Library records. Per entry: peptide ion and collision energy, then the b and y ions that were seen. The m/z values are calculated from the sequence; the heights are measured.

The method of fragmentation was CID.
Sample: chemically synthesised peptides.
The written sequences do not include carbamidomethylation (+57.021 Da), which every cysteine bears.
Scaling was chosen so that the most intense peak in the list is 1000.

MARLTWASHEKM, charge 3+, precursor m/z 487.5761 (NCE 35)
150.058	73 y1
180.097	19 b3^2
203.085	17 b2
204.102	3 y3^2
272.631	71 y4^2
278.153	83 y2
287.163	22 b5^2
316.147	125 y5^2
351.666	88 y6^2
359.186	77 b3
380.202	95 b6^2
407.196	201 y3
415.721	70 b7^2
444.705	119 y7^2
459.237	177 b8^2
472.270	201 b4
495.229	19 y8^2
527.766	68 b9^2
544.255	165 y4
551.771	21 y9^2
573.318	167 b5
592.287	322 b10^2
629.822	37 y10^2
631.287	303 y5
656.335	821 b11^2
665.340	1000 y11^2
702.324	236 y6
759.397	91 b6
830.434	96 b7
888.403	25 y7
917.466	47 b8
989.451	2 y8
1054.525	10 b9
1183.568	7 b10

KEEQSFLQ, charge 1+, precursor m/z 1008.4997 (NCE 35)
387.187	39 b3
407.229	3 y3
494.261	5 y4
515.246	66 b4
602.278	77 b5
622.320	25 y5
749.346	369 b6
751.362	39 y6
862.430	1000 b7
880.405	70 y7

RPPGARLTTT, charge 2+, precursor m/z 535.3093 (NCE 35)
221.113	48 y2
240.140	7 b5^2
254.161	84 b2
296.177	3 y5^2
318.190	194 b6^2
322.161	6 y3
331.695	15 y6^2
351.214	8 b3
360.206	23 y7^2
374.732	43 b7^2
408.235	119 b4
408.732	145 y8^2
425.256	102 b8^2
435.245	58 y4
457.259	458 y9^2
475.780	407 b9^2
479.272	56 b5
591.346	12 y5
635.374	20 b6
662.383	24 y6
719.405	68 y7
748.458	3 b7
816.457	249 y8
849.505	4 b8
913.510	1000 y9
950.553	7 b9

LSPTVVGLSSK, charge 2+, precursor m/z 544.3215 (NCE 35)
201.123	26 b2
234.145	5 y2
246.145	1 y5^2
298.176	2 b3
321.177	12 y3
345.213	1 y7^2
399.224	4 b4
434.261	10 y4
444.263	1000 y9^2
487.779	21 y10^2
491.282	34 y5
498.292	29 b5
590.351	52 y6
597.361	27 b6
654.382	11 b7
689.419	13 y7
767.466	12 b8
790.467	7 y8
854.498	9 b9
887.520	142 y9
941.530	4 b10
974.552	8 y10

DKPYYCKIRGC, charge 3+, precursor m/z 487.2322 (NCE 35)
171.095	1 b3^2
179.048	13 y1
236.070	5 y2
244.129	28 b2
253.131	5 y4^2
317.179	6 y5^2
334.158	1 b5^2
341.182	2 b3
392.171	25 y3
397.194	15 y6^2
414.173	4 b6^2
478.221	23 b7^2
478.726	42 y7^2
504.245	6 b4
505.255	58 y4
560.257	44 y8^2
608.784	1000 y9^2
612.813	5 b9^2
633.350	29 y5
641.324	15 b10^2
667.309	7 b5
672.831	5 y10^2
793.381	15 y6
827.339	7 b6
955.434	2 b7
956.444	15 y7
1119.507	1 y8

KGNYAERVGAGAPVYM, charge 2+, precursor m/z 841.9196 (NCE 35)
300.167	8 b3
313.122	174 y2
412.190	14 y3
463.230	24 b4
488.254	49 b9^2
509.243	357 y4
523.773	32 b10^2
534.267	35 b5
552.283	35 b11^2
575.290	37 y11^2
580.280	52 y5
587.802	175 b12^2
636.328	184 b13^2
637.301	41 y6
663.310	105 b6
685.862	925 b14^2
692.340	150 y13^2
708.339	48 y7
765.360	73 y8
767.394	1000 b15^2
819.411	170 b7
864.428	38 y9
918.479	324 b8
975.501	103 b9
1020.530	122 y10
1046.538	237 b10
1103.559	89 b11
1149.572	123 y11
1174.596	931 b12
1220.609	113 y12
1271.649	8 b13
1370.718	70 b14
1383.673	38 y13
1497.715	29 y14
1533.781	1 b15
1554.737	126 y15

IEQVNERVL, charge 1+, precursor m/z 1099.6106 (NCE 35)
371.193	38 b3
387.271	173 y3
470.261	34 b4
516.314	41 y4
584.304	21 b5
630.357	35 y5
713.346	54 b6
729.425	41 y6
857.484	1000 y7
869.448	548 b7
968.516	200 b8
986.527	493 y8

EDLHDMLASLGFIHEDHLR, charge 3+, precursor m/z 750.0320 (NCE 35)
245.077	14 b2
248.114	2 b4^2
288.203	20 y2
335.169	3 y5^2
358.161	6 b3
371.147	4 b6^2
403.699	144 y6^2
425.262	254 y3
460.241	56 y7^2
463.208	4 b8^2
495.220	45 b4
533.775	54 y8^2
540.289	105 y4
562.286	141 y9^2
610.247	58 b5
618.828	46 y10^2
662.344	98 y11^2
665.311	20 b12^2
669.331	1000 y5
697.862	236 y12^2
721.853	36 b13^2
741.287	55 b6
754.404	60 y13^2
806.390	363 y6
819.925	188 y14^2
854.371	65 b7
854.904	65 b15^2
919.474	113 y7
925.408	41 b8
945.968	196 y16^2
980.947	19 b17^2
1012.440	25 b9
1037.489	48 b18^2
1060.023	25 y18^2
1066.543	44 y8
1123.564	95 y9
1125.525	23 b10
1182.546	42 b11
1236.648	15 y10
1323.680	13 y11
1329.614	44 b12
1394.718	6 y12
1442.698	21 b13
1507.802	1 y13
1579.757	3 b14
1638.842	1 y14
1708.800	1 b15
1823.827	1 b16

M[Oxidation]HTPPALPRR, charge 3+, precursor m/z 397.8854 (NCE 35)
166.114	10 y2^2
175.119	83 y1
214.640	121 y3^2
242.105	7 b4^2
271.182	30 y4^2
285.102	451 b2
290.631	9 b5^2
306.701	19 y5^2
326.150	65 b6^2
331.220	28 y2
355.227	113 y6^2
382.692	56 b7^2
386.149	406 b3
403.753	666 y7^2
428.273	130 y3
431.218	5 b8^2
454.277	1000 y8^2
483.202	37 b4
509.269	22 b9^2
522.807	285 y9^2
541.357	98 y4
580.255	1 b5
612.394	16 y5
651.292	40 b6
709.447	34 y6
764.376	6 b7
806.500	8 y7